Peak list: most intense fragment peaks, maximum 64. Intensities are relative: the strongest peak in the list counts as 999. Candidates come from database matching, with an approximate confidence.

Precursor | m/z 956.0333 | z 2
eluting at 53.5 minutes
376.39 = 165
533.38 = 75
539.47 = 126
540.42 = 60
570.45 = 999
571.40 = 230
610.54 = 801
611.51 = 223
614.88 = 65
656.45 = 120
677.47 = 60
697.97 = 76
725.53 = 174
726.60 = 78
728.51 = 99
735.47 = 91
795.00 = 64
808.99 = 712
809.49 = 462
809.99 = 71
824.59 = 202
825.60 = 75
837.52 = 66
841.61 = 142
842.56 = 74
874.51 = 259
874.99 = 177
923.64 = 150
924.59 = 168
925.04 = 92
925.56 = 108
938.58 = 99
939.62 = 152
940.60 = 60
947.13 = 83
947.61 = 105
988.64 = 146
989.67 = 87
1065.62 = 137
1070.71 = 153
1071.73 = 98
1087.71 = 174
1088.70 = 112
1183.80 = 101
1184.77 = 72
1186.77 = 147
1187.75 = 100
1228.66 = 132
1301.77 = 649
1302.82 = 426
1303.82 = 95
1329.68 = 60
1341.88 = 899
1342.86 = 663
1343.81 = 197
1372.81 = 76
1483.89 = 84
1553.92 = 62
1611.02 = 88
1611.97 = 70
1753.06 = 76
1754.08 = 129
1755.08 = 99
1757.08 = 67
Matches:
1) [TMT6plex]-AGPN[Deamidated]GTLFVVDAYK[TMT6plex] (prob. 98%)
Molecular formula: C83[13C]8H141N17[15N]2O25
Theoretical neutral mass: 1910.0555 Da
Mass error: -1.8 ppm
Matched intensity: 65%
Source protein: Adipocyte plasma membrane-associated protein (Apmap, Q9D7N9)
Position in protein: 156-169
Taxon: Mus musculus
Observed mass: 1910.052 Da
Stretches of unproven order: P3-N4, G5-T6
Fragment matches:
376.39 y1
539.47 y2
610.54 y3
725.53 y4
824.59 y5
923.64 y6
1070.71 y7
1183.80 y8
1341.88 y10
1553.92 y12
1611.02 y13
570.45 b4
728.51 b6
841.61 b7
988.64 b8
1087.71 b9
1186.77 b10
1301.77 b11
1372.81 b12
947.13 precursor-H2O^2
540.42 y2 isotope
571.40 b4 isotope
611.51 y3 isotope
726.60 y4 isotope
825.60 y5 isotope
842.56 b7 isotope
989.67 b8 isotope
1071.73 y7 isotope
1088.70 b9 isotope
1184.77 y8 isotope
1187.75 b10 isotope
1302.82 b11 isotope
1342.86 y10 isotope
1611.97 y13 isotope

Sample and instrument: Sample species: Mus musculus. Cortex lysed in SDS, S-trap tryptic digestion, N-glycopeptide enrichment by HILIC and multi-lectin (ConA, WGA, RCA120), PNGase F deglycosylation, TMT 10-plex labelling, high-pH fractionation into 15 fractions, Orbitrap Fusion Lumos LC-MS/MS. The digestion used trypsin. Instrument: Orbitrap Fusion Lumos; fragmentation: CID. Fragment tolerance: 0.5 m/z.